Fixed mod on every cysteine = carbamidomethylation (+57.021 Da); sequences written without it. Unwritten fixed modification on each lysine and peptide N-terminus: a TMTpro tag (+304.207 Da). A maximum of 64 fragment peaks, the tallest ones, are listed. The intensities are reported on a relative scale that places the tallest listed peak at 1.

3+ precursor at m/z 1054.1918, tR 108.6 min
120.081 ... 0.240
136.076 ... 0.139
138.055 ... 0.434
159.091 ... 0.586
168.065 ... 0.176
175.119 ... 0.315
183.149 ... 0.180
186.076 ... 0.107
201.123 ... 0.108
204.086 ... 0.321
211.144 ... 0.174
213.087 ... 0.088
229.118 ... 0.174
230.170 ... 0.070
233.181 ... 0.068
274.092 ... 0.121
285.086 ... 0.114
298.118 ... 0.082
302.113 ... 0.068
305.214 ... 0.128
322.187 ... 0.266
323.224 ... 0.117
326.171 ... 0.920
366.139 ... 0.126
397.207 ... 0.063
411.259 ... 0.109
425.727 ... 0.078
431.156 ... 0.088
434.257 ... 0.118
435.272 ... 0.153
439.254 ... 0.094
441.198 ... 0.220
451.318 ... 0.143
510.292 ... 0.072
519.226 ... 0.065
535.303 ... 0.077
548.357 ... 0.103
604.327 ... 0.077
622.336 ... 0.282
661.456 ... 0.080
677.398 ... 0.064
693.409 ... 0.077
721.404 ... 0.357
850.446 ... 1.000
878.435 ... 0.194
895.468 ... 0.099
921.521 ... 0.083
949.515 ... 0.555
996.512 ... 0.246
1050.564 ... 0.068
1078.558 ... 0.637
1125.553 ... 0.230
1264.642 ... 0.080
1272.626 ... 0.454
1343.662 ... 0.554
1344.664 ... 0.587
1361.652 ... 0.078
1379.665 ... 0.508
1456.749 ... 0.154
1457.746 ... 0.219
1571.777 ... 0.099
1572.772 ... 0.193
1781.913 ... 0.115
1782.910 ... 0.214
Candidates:
#1 ETSVEVEWDPLDIAFETW(+31.99)EIIFR - 0.90
Modified residues: dioxidation on W18 | Elemental formula: C140[13C]7H215N29[15N]2O46 | Error: -2.4 ppm | Matched intensity: 81% | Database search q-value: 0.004 | From protein: Tenascin (TNC, P24821) | Residues: 725-747 | Observed mass: 3159.554 Da | Order not shown by the fragments: P10-L11
Labelled peaks:
- 175.119: y1
- 322.187: y2
- 435.272: y3
- 548.357: y4
- 677.398: y5
- 895.468: y6
- 996.512: y7
- 1125.553: y8
- 1272.626: y9
- 1343.662: y10
- 1456.749: y11
- 1571.777: y12
- 1781.913: y14
- 434.257: b1
- 535.303: b2
- 622.336: b3
- 721.404: b4
- 850.446: b5
- 949.515: b6
- 1078.558: b7
- 1264.642: b8
- 1379.665: b9
- 878.435: y6-NH3
- 604.327: b3-H2O
- 1361.652: b9-H2O
- 693.409: a4
- 921.521: a6
- 1050.564: a7
- 183.149: int PL-CO
- 201.123: int VE-CO
- 211.144: int PL
- 213.087: int DP
- 229.118: int VE
- 302.113: int WD
- 326.171: int DPL
- 431.156: int EWD
- 439.254: int PLDI
- 441.198: int DPLD
- 510.292: int PLDIA
- 120.081: immonium F
- 159.091: immonium W
- 305.214: intact tag
- 1344.664: y10 isotope
- 1457.746: y11 isotope
- 1782.910: y14 isotope

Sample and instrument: Sample from Homo sapiens. The peptides come from proteins digested with trypsin. The measurements used Orbitrap Exploris 480 as the mass spectrometer and HCD for fragmentation.